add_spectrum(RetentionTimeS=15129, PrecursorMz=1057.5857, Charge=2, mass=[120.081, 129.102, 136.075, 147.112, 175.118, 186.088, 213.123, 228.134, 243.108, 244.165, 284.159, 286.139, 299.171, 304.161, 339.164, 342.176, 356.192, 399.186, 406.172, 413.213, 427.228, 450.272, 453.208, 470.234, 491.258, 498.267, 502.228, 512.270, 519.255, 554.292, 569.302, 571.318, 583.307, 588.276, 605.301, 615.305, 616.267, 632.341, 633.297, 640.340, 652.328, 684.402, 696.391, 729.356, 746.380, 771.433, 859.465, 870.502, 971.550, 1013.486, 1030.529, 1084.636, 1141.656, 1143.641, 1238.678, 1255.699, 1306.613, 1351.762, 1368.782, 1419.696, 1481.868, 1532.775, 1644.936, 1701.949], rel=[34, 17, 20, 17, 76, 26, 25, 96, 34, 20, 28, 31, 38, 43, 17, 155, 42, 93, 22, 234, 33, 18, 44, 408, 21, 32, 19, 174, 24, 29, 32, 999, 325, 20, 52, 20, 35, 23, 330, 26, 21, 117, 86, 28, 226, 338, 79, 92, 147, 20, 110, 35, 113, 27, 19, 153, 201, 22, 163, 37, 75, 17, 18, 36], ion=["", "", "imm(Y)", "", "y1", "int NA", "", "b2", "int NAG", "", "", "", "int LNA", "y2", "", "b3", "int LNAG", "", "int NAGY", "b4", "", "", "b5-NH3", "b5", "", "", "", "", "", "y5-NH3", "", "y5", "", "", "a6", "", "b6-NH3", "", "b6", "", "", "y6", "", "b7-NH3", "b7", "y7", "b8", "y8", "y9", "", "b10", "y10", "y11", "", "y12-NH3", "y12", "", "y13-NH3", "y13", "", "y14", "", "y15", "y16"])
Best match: [Carbamyl]-ALNAGYILNGLTVSIPGLER - confident
Mods: carbamylation on the N-terminus | Formula: C94H156N26O29 | Theoretical neutral mass: 2113.1532 Da | Precursor error: +1.7 ppm | Intensity explained: 75% | Taxon: Homo sapiens | Order not fixed by the main ion series: A1-L2, P16-L18

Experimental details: Material from Homo sapiens was analysed. The sample: material: cell line; strain: 59M. The digestion used trypsin. Frag. method: HCD.